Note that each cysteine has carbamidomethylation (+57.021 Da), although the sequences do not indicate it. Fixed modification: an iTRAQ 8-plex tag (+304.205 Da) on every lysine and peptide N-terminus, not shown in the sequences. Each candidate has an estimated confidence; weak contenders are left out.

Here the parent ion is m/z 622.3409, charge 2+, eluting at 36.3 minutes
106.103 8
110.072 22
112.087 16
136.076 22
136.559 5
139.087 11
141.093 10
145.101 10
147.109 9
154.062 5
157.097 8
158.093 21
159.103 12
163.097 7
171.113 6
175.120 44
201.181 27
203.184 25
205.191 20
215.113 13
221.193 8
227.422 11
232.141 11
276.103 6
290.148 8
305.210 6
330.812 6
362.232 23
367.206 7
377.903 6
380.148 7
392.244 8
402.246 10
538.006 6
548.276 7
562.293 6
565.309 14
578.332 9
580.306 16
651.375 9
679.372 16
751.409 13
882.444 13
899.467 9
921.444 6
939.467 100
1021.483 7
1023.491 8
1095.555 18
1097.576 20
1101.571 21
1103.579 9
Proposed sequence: GMSVYGLGR
How sure: 0.99
Modified residues: only the fixed ones
Theoretical neutral mass: 1242.6697 Da
Matched intensity: 38%
Cleavages seen: 8 of 8
Neutral mass: 1242.667 Da
Labelled peaks:
mz,ion
112.087,imm(R-NH3)
136.076,imm(Y)
158.093,y(1)-NH3
175.120,y(1)
215.113,y(2)-NH3
232.141,y(2)
305.210,intact tag
362.232,b(1)
367.206,y(7)-H2O²⁺
402.246,y(4)
548.276,y(5)-NH3
562.293,b(3)-H2O
565.309,y(5)
580.306,b(3)
651.375,a(4)
679.372,b(4)
751.409,y(7)
882.444,y(8)
899.467,b(6)

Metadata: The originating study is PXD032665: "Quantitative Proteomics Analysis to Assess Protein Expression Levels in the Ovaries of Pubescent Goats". Origin (species): Capra hircus. Conditions of this sample: strain: Anhui white goat; material: ovary; itraq mix: prepubertal and pubertal ovaries. Digestion protease: trypsin. Instrument | Q Exactive HF.